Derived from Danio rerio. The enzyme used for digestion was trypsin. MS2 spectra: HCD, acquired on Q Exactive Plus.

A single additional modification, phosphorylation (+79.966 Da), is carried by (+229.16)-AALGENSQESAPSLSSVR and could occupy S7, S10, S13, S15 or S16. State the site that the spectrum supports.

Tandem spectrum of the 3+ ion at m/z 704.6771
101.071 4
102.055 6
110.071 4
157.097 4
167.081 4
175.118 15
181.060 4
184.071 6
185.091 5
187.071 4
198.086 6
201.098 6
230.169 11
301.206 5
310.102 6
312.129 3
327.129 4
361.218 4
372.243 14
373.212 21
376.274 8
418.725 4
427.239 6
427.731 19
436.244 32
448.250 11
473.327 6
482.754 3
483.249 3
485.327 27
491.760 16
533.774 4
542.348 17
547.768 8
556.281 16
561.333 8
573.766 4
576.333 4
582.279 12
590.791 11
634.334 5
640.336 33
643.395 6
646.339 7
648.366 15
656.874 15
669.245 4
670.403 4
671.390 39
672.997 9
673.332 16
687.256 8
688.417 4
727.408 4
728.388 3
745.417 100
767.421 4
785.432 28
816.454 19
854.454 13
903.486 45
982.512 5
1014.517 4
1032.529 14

ion(s): y9 at 903.486 and y10 at 1032.529 | fits: S7 | does not fit: S10. The signal assigned to y7++ at 373.212, y7 at 745.417 and y9 at 903.486 is compatible with S7 and not with S13. Checked against y7++ at 373.212, y7 at 745.417 and y9 at 903.486: S7 fits, no fit for S15. The modification is placed on S7, which gives (+229.16)-AALGENS(+79.97)QESAPSLSSVR.

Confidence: confident, 99%
Labelled peaks: 175.12 is y1, 361.22 is y3, 448.25 is y4, 561.33 is y5, 648.37 is y6, 745.42 is y7, 373.21 is y7++, 816.45 is y8, 903.49 is y9, 1032.53 is y10, 301.21 is b1, 372.24 is b2, 485.33 is b3, 542.35 is b4, 671.39 is b5, 785.43 is b6, 727.41 is y7-H2O, 728.39 is y7-NH3, 1014.52 is y10-H2O, 767.42 is b6-H2O, 854.45 is b7-H3PO4, 982.51 is b8-H3PO4, 643.40 is a5, 157.10 is int(PS-CO), 167.08 is int(PS-H2O), 185.09 is int(PS), 187.07 is int(GE), 101.07 is imm. Q, 102.06 is imm. E, 230.17 is intact tag